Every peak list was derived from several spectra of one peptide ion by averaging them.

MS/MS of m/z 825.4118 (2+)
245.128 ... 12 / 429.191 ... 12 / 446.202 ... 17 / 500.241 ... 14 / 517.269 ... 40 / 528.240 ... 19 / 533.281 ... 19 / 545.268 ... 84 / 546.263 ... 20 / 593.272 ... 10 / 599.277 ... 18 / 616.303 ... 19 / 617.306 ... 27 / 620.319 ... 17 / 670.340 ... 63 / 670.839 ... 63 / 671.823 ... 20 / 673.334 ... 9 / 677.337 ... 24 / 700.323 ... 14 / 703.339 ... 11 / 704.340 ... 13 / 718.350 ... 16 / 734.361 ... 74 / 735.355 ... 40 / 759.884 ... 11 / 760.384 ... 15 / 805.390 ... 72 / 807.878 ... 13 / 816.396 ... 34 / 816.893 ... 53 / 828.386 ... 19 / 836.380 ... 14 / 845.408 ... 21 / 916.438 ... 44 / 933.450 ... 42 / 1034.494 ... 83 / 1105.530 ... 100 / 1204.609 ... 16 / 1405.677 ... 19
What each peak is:
  533.281 y5
  620.319 y6 +S
  677.337 y7 +G
  734.361 y8 +G
  805.390 y9 +A
  933.450 y10 +Q
  1034.494 y11 +T
  1105.530 y12 +A
  1204.609 y13 +V
  1405.677 y15 +SN
  703.339 y15^2+
  759.884 y16^2+ +L
  245.128 b2 +ML
  446.202 b4 +SN
  545.268 b5 +V
  616.303 b6 +A
  845.408 b8 +TQ
  916.438 b9 +A
  528.240 b5-NH3
  599.277 b6-NH3
  700.323 b7-NH3
  828.386 b8-NH3
  517.269 a5
  816.396 parent-H2O^2+
  816.893 parent-NH3^2+
  546.263 b5 iso1
  735.355 y8 iso1
  760.384 y16^2+ iso1
Proposed sequence: MLSNVATQAGGSSADLK [0.99]
Modifications: none; Backbone bonds with an ion: 11 of 16; Residues the ladder does not order: S3-N4, S13-K17

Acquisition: The sample comes from Zea mays. The method of fragmentation was CID.